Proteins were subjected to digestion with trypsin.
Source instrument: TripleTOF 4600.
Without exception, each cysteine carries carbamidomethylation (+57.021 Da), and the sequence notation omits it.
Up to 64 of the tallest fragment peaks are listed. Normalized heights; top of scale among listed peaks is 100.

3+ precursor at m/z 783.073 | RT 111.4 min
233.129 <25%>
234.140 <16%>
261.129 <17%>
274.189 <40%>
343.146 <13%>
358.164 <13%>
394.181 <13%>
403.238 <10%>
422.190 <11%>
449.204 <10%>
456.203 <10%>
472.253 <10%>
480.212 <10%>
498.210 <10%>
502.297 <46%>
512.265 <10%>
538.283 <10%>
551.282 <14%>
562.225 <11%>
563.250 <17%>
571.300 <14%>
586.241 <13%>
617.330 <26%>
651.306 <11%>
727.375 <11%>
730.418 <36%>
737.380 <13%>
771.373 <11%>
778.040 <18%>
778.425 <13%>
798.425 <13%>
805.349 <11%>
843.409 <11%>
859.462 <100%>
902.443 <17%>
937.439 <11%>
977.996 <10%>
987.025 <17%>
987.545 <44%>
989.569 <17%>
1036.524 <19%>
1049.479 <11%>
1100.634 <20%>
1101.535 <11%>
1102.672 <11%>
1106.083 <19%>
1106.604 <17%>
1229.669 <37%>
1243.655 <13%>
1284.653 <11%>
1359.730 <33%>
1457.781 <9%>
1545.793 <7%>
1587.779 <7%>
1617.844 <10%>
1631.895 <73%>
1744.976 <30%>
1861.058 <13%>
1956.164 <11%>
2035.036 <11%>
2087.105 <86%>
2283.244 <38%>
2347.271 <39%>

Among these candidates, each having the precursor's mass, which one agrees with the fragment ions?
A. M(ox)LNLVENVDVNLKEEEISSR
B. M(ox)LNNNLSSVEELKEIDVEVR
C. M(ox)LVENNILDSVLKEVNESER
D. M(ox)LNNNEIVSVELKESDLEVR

Pick B, M(ox)LNNNLSSVEELKEIDVEVR. In terms of matched b and y ions, the counts are 2 for A, 11 for B, 1 for C and 3 for D.

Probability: 0.99
Interpreted peaks: 274.189 y2, 403.238 y3, 502.297 y4, 617.330 y5, 730.418 y6, 859.462 y7, 987.545 y8, 1100.634 y9, 1229.669 y10, 1457.781 y12, 1744.976 y15, 987.025 y17^2+, 2087.105 y18, 261.129 b2, 977.996 y17-H2O^2+, 586.241 b5-NH3, 233.129 a2, 358.164 int VEE